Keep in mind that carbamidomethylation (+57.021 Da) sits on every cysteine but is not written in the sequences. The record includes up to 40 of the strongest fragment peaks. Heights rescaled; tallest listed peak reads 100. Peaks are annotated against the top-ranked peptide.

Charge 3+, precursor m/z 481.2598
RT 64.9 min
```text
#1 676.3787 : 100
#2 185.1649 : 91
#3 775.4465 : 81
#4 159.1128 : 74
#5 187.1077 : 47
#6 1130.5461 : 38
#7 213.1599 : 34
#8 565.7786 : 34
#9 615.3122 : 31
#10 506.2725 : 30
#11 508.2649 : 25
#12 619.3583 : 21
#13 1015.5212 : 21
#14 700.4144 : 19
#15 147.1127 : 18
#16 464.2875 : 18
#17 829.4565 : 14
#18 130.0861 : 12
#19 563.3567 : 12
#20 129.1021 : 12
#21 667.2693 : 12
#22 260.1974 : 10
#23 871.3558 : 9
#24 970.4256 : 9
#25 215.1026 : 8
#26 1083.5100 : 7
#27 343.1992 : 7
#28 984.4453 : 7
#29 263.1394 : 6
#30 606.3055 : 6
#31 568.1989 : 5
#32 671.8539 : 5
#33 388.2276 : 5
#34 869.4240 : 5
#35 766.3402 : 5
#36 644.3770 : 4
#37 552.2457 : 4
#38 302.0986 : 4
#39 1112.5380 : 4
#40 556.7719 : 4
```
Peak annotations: [(147.1127, "y1 +K"), (260.1974, "y2 +L"), (464.2875, "y4 +GF"), (563.3567, "y5 +V"), (700.4144, "y6 +H"), (829.4565, "y7 +E"), (1015.5212, "y9 +GE"), (508.2649, "y9(2+)"), (1130.5461, "y10 +D"), (565.7786, "y10(2+)"), (615.3122, "y11(2+) +V"), (671.8539, "y12(2+) +L"), (213.1599, "b2 +VL"), (129.1021, "y1-H2O"), (130.0861, "y1-NH3"), (1112.5380, "y10-H2O"), (556.7719, "y10-H2O(2+)"), (606.3055, "y11-H2O(2+)"), (185.1649, "a2"), (187.1077, "int(VD-CO)"), (215.1026, "int(VD)"), (302.0986, "int(DGE)")]
First choice: VLVDGEEHVGFLK [secure]
PTMs: none
Formula: C66H104N16O20
Calculated mass: 1440.7613 Da
Precursor mass error: -2.6 ppm
Protein: Endoplasmic reticulum membrane protein complex subunit 7 (EMC7, Q9NPA0)
Protein's organism: Homo sapiens
Stretches of unproven order: G5-E6, G10-F11

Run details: This sample is of Homo sapiens origin. Conditions of this sample: material: retinal pigment epithelium, organelle-enriched fraction; clinical group: early AMD (Minnesota Grading System stage 2). Digested with trypsin. Acquired on Orbitrap Fusion Lumos.